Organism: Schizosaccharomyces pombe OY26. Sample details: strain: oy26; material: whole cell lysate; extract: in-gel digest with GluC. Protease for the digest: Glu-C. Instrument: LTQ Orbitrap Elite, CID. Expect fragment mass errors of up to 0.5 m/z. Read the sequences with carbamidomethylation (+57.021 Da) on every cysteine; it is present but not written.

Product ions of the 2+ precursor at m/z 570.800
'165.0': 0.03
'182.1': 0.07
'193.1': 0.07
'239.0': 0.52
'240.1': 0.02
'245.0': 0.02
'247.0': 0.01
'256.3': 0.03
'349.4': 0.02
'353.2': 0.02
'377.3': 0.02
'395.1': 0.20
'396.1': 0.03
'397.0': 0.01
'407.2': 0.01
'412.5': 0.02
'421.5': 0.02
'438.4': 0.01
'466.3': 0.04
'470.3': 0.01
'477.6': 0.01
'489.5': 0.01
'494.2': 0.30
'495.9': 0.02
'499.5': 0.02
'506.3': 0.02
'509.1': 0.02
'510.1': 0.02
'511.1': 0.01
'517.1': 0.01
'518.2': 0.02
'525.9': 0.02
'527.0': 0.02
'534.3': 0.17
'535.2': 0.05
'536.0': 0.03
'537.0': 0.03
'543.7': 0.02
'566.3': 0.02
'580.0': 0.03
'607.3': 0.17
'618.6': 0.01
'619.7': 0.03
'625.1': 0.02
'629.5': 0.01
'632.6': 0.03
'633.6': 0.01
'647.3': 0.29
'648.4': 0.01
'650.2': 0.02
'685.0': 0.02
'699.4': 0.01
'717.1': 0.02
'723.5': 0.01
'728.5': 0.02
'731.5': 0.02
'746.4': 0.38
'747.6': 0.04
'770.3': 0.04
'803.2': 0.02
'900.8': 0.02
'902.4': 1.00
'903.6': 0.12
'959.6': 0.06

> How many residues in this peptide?
The peptide has 11 residues.

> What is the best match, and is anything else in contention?
1) ALADYLVGVGY [confident]

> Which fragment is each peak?
165.0,y1-NH3
182.1,y1
239.0,y2
395.1,y4
396.1,y4 M+1
494.2,y5
534.3,b5
535.2,b5 M+1
607.3,y6
647.3,b6
648.4,b6 M+1
746.4,b7
747.6,b7 M+1
770.3,y7
902.4,b9
903.6,b9 M+1
959.6,b10

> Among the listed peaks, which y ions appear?
y1, y2, y4, y5, y6 and y7.

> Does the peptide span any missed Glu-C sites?
No site was missed.

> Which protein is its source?
Profilin (cdc3, P39825), residues 117 to 127.